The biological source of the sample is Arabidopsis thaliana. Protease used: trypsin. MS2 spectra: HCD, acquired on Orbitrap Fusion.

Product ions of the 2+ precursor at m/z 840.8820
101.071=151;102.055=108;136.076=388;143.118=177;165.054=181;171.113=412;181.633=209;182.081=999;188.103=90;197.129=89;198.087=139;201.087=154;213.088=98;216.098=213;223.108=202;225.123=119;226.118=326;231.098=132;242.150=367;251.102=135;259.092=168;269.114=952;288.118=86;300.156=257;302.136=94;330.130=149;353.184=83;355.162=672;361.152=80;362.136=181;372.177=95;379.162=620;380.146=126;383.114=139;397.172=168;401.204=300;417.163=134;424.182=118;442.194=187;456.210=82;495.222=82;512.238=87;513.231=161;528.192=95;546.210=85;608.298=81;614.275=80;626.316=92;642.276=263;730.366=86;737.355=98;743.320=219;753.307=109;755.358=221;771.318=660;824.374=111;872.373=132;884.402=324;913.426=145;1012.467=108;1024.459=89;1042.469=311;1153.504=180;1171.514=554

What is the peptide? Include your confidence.
1. VAETPQESAEEIQSY (near certain, 99%)

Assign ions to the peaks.
101.071 [imm. Q], 102.055 [imm. E], 136.076 [imm. Y], 143.118 [a2], 171.113 [b2], 182.081 [y1], 188.103 [int. QS-CO], 198.087 [int. QS-H2O], 201.087 [int. AE], 213.088 [int. ET-H2O], 216.098 [int. QS], 226.118 [int. PQ], 231.098 [int. ET], 242.150 [int. IQ], 251.102 [y2-H2O], 259.092 [int. EE], 269.114 [y2], 288.118 [int. ESA], 300.156 [b3], 302.136 [int. AET], 330.130 [int. AEE], 355.162 [int. PQE], 372.177 [int. EEI], 379.162 [y3-H2O], 380.146 [y3-NH3], 397.172 [y3], 401.204 [b4], 417.163 [int. ESAE], 442.194 [int. PQES], 456.210 [int. ETPQ], 513.231 [int. PQESA], 626.316 [b6], 642.276 [int. PQESAE], 737.355 [b7-H2O], 755.358 [b7], 824.374 [b8-H2O], 913.426 [b9], 1024.459 [b10-H2O], 1042.469 [b10], 1153.504 [b11-H2O], 1171.514 [b11]

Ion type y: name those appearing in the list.
y1, y2 and y3.